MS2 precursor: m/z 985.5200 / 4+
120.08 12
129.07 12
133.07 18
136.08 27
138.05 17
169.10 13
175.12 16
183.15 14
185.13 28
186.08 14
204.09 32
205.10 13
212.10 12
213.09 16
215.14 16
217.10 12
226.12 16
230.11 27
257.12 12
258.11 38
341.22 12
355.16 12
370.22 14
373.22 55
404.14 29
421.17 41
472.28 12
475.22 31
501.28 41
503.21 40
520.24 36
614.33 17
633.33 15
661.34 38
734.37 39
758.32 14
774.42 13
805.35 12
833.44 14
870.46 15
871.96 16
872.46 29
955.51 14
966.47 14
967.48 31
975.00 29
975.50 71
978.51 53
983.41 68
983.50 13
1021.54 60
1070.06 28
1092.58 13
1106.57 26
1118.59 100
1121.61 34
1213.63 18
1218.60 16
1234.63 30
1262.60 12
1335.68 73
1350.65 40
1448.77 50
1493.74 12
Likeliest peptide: NSPPVAQASVGQQTQPLPPPPPQPAQLSVQQQAAQPTR (60%) / something else (40%)
Peak labels:
- y1, 175.12
- y3, 373.22
- y4, 501.28
- y19^2, 1021.54
- y20^2, 1070.06
- y21^2, 1118.59
- y11, 1213.63
- b15, 1493.74

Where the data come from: The sample originates from Homo sapiens. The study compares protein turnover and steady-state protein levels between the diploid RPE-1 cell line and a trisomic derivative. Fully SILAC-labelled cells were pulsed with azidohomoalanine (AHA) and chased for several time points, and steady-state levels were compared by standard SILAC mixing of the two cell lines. Conditions of this sample: strain: RPE-1; material: cells; time: 8 h chase. Fragmentation | HCD.